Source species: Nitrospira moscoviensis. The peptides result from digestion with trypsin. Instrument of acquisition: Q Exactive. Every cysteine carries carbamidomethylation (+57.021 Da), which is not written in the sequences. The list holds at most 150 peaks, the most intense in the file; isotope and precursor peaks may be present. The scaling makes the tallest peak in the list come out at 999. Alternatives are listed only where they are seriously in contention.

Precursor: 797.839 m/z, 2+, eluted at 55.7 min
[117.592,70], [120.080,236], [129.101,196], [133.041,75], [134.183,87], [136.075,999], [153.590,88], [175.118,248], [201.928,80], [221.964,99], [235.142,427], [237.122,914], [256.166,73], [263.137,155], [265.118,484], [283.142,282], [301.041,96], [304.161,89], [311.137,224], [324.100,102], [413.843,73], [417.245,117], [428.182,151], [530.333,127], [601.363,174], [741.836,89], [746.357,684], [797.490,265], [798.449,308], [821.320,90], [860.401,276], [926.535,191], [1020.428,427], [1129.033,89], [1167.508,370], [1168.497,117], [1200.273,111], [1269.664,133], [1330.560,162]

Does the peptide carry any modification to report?
The answer is no.

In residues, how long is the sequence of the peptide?
The peptide has 12 residues.

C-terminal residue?
Residue: arginine (R).

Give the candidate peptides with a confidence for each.
* TYYFCNPSCLNR: confident, 99%

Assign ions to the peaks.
[(136.075, "Imm-Y"), (237.122, "a2"), (746.357, "y6"), (265.118, "b2"), (1020.428, "y8"), (1167.508, "y9"), (283.142, "internal-YF-CO"), (860.401, "y7"), (175.118, "y1"), (120.080, "Imm-F"), (311.137, "internal-YF"), (1330.560, "y10"), (428.182, "b3"), (133.041, "Imm-C(cam)")]

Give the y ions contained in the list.
y1, y6, y7, y8, y9 and y10.

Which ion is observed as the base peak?
The peak at m/z 136.075 comes from Imm-Y, that is, the immonium ion of tyrosine.

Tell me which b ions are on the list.
b2 and b3.